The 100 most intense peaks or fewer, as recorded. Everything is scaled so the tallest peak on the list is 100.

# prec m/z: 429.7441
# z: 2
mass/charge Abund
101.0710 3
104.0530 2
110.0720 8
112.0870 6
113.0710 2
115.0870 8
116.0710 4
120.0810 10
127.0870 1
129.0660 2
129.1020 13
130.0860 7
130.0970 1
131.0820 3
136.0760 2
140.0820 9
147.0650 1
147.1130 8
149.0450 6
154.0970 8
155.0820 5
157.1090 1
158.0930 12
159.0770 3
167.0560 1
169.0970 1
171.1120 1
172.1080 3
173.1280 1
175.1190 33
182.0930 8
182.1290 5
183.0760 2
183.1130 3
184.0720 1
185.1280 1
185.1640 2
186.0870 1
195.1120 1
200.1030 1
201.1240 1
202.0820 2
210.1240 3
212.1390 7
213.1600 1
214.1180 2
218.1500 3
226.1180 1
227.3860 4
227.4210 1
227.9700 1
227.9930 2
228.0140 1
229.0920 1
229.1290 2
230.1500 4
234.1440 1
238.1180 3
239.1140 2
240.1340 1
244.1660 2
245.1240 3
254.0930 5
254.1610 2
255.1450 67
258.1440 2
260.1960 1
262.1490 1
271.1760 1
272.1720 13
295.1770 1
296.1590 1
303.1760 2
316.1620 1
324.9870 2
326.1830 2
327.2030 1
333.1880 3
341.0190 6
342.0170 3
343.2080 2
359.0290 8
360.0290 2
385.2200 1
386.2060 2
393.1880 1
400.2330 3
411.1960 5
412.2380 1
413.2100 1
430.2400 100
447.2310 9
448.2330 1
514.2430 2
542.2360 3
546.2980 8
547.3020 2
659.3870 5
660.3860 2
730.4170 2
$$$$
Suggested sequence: QAIVNASR (99%)
Modified residues: none
Calculated mass: 857.4719 Da
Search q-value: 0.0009
Fragment matches: 175.1190 -> y1; 262.1490 -> y2; 333.1880 -> y3; 447.2310 -> y4; 546.2980 -> y5; 659.3870 -> y6; 730.4170 -> y7; 200.1030 -> b2; 157.1090 -> y1-H2O; 158.0930 -> y1-NH3; 245.1240 -> y2-NH3; 316.1620 -> y3-NH3; 182.0930 -> b2-H2O; 183.0760 -> b2-NH3; 295.1770 -> b3-H2O; 296.1590 -> b3-NH3; 101.0710 -> a1; 172.1080 -> a2; 327.2030 -> IVN internal; 112.0870 -> imm(R-NH3); 448.2330 -> y4 13C; 547.3020 -> y5 13C; 660.3860 -> y6 13C

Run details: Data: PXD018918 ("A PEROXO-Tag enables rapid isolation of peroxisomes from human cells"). Sampled organism(s): Homo sapiens. Experimental condition: strain: HEK293T; material: whole-cell lysate; extract: none (whole-cell digest); pool: Control-PEROXO and HA-PEROXO cells combined, high pH fractionated. Digestion of the proteins employed trypsin. The spectra were recorded on Q Exactive HF-X.